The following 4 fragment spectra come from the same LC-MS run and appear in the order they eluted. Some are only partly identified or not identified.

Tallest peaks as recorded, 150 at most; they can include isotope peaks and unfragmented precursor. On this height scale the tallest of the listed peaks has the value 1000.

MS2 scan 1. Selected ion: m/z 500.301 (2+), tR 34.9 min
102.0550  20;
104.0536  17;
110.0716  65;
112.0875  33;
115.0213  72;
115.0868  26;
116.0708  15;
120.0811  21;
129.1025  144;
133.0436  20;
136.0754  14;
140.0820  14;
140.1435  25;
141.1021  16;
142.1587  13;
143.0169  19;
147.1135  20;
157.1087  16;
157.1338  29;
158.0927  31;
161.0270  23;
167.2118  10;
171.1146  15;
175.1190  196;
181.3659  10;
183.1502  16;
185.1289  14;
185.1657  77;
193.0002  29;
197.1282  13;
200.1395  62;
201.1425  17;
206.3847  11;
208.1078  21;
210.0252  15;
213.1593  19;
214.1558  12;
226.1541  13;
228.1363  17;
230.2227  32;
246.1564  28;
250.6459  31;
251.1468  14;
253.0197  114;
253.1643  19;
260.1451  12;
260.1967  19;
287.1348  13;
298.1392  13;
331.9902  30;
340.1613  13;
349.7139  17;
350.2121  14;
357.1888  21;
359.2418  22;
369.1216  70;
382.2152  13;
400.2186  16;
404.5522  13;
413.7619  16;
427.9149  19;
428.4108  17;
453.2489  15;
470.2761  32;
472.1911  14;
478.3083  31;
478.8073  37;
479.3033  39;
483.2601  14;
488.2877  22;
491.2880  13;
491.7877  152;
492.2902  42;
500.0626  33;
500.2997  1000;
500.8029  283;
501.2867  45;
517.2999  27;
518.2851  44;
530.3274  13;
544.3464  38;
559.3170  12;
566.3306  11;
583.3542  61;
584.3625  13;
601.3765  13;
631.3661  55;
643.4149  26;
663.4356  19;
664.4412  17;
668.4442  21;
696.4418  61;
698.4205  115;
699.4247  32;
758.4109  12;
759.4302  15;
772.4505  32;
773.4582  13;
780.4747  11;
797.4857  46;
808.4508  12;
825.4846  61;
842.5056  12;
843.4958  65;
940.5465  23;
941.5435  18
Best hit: RAELILER - firm, 98%
Formula: C43H78N14O13; Bond coverage: 7 of 7
Identified fragments: 102.0550: imm. E, 112.0875: imm. R-NH3, 157.1087: y1-H2O, 158.0927: y1-NH3, 175.1190: y1, 287.1348: y2-NH3, 340.1613: b3-NH3, 357.1888: b3, 400.2186: y3-NH3, 453.2489: b4-NH3, 470.2761: b4, 491.7877: parent-NH3 2+, 492.2902: parent-NH3 2+ isotope, 500.2997: parent 2+, 500.8029: parent 2+ isotope, 530.3274: y4, 566.3306: b5-NH3, 583.3542: b5, 584.3625: b5 isotope, 643.4149: y5, 668.4442: a6, 696.4418: b6, 772.4505: y6, 773.4582: y6 isotope, 797.4857: a7, 808.4508: b7-NH3, 825.4846: b7, 843.4958: y7

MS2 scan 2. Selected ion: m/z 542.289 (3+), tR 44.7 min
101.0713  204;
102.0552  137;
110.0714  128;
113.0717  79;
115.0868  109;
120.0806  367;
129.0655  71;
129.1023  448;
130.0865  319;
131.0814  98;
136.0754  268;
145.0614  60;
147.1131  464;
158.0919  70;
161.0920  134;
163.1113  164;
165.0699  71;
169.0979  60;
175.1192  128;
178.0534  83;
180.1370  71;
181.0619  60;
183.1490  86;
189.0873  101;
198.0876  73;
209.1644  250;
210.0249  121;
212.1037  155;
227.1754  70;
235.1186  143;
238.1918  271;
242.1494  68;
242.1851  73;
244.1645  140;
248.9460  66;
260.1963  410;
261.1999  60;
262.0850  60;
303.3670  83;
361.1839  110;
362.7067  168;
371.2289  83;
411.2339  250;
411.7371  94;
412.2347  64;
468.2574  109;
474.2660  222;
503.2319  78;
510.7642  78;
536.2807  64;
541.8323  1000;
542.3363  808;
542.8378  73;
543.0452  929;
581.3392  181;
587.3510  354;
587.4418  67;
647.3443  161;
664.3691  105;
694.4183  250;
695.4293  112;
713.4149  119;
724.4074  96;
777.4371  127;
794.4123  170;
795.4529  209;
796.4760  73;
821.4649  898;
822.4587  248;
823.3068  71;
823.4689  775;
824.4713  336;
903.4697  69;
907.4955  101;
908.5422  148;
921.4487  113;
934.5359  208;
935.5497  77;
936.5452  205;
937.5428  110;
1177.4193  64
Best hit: TSNM(ox)QIIPHLLGER - firm, 98%
Formula: C69H117N21O22S; Bond coverage: 8 of 13
Identified fragments: 101.0713: imm. Q, 102.0552: imm. E, 110.0714: imm. H, 158.0919: y1-NH3, 161.0920: a2, 175.1192: y1, 189.0873: b2, 361.1839: y3, 362.7067: y6 2+, 411.2339: y7 2+, 411.7371: y7 2+ isotope, 412.2347: y7 2+ 2nd isotope, 474.2660: y4, 536.2807: parent-H2O 3+, 587.3510: y5, 724.4074: y6, 821.4649: y7, 934.5359: y8

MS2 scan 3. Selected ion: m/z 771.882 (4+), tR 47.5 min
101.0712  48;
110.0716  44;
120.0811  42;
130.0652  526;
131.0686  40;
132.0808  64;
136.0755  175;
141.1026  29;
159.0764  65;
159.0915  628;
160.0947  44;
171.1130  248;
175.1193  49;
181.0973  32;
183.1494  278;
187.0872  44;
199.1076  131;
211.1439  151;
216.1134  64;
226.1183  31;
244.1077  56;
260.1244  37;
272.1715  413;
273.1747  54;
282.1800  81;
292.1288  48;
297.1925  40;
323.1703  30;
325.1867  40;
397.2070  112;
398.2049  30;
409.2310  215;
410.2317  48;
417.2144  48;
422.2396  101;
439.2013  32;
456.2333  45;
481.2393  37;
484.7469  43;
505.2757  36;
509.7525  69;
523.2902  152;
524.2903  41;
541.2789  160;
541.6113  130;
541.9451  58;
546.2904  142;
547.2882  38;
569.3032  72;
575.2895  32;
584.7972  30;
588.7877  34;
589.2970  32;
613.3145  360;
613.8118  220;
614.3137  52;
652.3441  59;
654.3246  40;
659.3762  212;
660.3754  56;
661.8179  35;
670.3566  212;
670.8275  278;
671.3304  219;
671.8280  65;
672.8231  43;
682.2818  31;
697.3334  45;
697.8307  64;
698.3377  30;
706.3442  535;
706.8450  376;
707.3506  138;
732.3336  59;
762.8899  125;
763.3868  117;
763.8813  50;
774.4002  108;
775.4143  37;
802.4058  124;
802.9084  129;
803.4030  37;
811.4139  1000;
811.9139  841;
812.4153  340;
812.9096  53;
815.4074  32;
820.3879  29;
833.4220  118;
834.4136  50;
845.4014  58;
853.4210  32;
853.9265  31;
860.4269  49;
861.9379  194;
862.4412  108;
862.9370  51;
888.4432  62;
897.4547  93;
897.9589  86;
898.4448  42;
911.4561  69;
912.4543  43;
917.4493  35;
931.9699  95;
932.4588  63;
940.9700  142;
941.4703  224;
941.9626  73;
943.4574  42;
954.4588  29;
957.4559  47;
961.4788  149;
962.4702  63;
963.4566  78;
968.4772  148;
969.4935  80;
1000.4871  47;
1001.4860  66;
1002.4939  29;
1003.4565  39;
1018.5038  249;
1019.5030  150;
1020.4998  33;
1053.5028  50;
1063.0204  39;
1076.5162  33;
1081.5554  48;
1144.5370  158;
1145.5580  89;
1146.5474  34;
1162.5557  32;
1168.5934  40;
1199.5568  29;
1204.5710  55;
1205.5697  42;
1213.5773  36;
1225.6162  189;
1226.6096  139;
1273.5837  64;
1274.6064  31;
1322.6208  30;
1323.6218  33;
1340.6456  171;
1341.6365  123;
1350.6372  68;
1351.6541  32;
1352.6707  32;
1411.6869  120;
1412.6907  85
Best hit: unidentified
Seems to contain ions of: TPPAGVFYQGWSATPIANGSLGHDIHHPR [z=4] - 175.1193: y1, 199.1076: b2, 272.1715: y2, 409.2310: y3, 523.2902: b6, 546.2904: y4, 659.3762: y5, 670.3566: b7, 774.4002: y6, 833.4220: b8, 911.4561: y7, 961.4788: b9, 968.4772: y8, 1018.5038: b10, 1168.5934: y10, 1204.5710: b11, 1225.6162: y11

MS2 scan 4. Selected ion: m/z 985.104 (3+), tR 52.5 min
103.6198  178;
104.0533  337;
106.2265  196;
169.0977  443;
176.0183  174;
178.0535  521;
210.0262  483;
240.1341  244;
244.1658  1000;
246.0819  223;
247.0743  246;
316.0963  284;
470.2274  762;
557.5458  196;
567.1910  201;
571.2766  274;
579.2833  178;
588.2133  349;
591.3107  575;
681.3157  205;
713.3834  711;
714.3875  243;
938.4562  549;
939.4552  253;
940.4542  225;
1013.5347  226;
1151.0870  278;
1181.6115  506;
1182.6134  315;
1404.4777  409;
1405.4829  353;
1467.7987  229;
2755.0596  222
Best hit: (ac)-MMDC(cam)VEETNHDPLSAPAAQTPGSIDPK - tentative, 60%; alternatively something else - tentative, 40%
Identified fragments: 104.0533: imm. M, 240.1341: internal-APA, 244.1658: y2, 470.2274: internal-PGSID, 591.3107: y12 2+, 713.3834: y7, 714.3875: y7 isotope, 1013.5347: y10, 1181.6115: y12, 1182.6134: y12 isotope, 1404.4777: b11, 1405.4829: b11 isotope

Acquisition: Digestion: trypsin. Fragment spectra were generated by HCD and measured on Q Exactive.